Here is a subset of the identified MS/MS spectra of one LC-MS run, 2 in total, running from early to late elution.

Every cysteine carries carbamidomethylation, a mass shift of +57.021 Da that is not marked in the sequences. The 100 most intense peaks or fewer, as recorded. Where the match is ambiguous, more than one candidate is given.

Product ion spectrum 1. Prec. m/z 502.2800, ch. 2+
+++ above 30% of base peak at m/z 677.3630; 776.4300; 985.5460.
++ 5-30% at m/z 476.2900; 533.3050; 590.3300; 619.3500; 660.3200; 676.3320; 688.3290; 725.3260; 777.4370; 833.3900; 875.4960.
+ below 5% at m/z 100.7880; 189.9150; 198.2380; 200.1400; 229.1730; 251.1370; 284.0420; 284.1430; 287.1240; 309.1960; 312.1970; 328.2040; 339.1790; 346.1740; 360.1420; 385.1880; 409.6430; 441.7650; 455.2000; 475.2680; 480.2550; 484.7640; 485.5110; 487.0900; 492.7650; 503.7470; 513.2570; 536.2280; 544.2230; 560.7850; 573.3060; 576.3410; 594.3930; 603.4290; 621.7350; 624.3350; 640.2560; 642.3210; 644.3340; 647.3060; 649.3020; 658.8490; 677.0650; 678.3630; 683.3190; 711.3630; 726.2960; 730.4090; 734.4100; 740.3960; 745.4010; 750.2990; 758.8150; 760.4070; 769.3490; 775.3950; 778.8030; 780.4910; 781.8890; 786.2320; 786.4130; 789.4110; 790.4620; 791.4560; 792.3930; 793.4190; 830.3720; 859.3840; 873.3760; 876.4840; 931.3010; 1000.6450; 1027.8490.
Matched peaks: 476.2900 y4, 590.3300 y5, 677.3630 y6, 339.1790 y6 2+, 776.4300 y7, 875.4960 y8, 346.1740 y3-NH3, 573.3060 y5-NH3, 309.1960 b3-H2O, 624.3350 b6-NH3, 711.3630 b7-NH3, 200.1400 a2, 678.3630 y6 M+1, 777.4370 y7 M+1
Top hit: QVVSNLSTR
Posterior probability: 99%
Cleavages seen: 5 of 8 | Precursor neutral mass: 1002.545 Da

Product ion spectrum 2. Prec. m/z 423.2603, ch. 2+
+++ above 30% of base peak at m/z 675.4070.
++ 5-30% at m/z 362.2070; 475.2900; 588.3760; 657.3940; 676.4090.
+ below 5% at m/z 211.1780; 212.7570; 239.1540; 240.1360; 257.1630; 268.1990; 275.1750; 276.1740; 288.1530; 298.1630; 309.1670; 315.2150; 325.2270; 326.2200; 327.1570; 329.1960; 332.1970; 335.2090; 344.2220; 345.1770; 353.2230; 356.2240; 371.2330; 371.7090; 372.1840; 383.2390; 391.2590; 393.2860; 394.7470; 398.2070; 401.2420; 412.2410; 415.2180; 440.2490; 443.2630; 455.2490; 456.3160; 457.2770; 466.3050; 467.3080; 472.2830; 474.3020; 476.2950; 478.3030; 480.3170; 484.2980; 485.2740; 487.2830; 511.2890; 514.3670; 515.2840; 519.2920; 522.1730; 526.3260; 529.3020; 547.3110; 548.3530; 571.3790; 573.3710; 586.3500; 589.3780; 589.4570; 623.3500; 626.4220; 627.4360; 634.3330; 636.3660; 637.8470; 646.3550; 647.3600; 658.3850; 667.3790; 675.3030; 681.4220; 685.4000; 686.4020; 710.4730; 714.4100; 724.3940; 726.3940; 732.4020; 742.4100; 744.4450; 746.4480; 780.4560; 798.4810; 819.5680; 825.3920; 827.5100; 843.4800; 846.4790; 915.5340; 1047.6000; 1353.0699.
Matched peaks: 275.1750 y2, 362.2070 y3, 475.2900 y4, 588.3760 y5, 675.4070 y6, 394.7470 y7 2+, 371.2330 b4, 257.1630 y2-H2O, 345.1770 y3-NH3, 457.2770 y4-H2O, 657.3940 y6-H2O, 658.3850 y6-NH3, 240.1360 b3-H2O, 353.2230 b4-H2O, 466.3050 b5-H2O, 401.2420 internal SLLS, 476.2950 y4 M+1, 589.3780 y5 M+1, 676.4090 y6 M+1
Top hit: GLSLLSQK
Posterior probability: 99%
Cleavages seen: 6 of 7 | Precursor neutral mass: 844.506 Da

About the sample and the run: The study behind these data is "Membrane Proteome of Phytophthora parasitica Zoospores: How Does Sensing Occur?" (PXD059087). Taxonomy: Phytophthora nicotianae. The protein sample was treated with trypsin for digestion. MS/MS acquired on timsTOF Pro.